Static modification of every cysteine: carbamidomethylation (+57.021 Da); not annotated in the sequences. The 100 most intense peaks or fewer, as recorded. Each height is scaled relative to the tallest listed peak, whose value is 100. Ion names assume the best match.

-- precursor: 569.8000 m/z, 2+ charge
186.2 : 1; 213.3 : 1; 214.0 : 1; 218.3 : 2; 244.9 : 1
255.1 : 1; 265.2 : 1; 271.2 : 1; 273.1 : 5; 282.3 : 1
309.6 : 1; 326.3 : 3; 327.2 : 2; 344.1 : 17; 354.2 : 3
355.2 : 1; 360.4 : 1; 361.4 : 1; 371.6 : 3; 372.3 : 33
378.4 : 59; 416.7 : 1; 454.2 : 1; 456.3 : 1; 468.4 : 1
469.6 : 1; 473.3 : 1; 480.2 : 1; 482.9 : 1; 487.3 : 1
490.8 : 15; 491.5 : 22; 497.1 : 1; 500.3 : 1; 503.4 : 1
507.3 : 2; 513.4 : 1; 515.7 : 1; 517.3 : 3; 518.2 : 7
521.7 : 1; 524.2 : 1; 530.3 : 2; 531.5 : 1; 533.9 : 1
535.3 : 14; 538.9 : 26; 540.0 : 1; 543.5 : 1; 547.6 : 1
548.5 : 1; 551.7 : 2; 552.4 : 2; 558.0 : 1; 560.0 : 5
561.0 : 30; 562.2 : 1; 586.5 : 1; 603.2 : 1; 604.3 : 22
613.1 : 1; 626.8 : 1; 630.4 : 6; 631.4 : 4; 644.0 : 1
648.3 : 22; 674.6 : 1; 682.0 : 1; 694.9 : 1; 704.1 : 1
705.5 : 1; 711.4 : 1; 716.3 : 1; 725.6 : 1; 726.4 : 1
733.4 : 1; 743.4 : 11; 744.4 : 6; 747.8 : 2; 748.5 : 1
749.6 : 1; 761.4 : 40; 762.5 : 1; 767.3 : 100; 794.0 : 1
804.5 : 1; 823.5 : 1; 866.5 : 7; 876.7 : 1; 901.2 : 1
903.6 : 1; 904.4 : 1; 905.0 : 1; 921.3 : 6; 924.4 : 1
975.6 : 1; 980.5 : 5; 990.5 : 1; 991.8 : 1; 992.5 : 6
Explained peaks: y2 +AK = 218.3, y3 +C = 378.4, y4 +L = 491.5, y5 +I = 604.3, y6 +Y = 767.3, y7 +V = 866.5, y8 +N = 980.5, y8 2+ = 490.8, b3 +GTN = 273.1, b4 +V = 372.3, b5 +Y = 535.3, b6 +I = 648.3, b7 +L = 761.4, b8 +C = 921.3, b9 +A = 992.5, b4-H2O = 354.2, b5-H2O = 517.3, b5-NH3 = 518.2, b6-H2O = 630.4, b7-H2O = 743.4, a4 = 344.1, a5 = 507.3, precursor-H2O 2+ = 561.0, b7 isotope = 762.5
Suggested sequence: GTNVYILCAK (secure)
Modified residues: only the fixed ones
Calculated mass: 1137.5852 Da
Share of listed intensity explained: 82%
Bonds covered: 8 of 9
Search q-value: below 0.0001

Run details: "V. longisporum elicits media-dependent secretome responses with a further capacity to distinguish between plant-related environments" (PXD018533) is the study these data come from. Species: Verticillium longisporum. Protein digestion was performed with trypsin. These are CID spectra acquired on LTQ Orbitrap Velos. Fragment masses are of low resolution, good to about 0.5 m/z.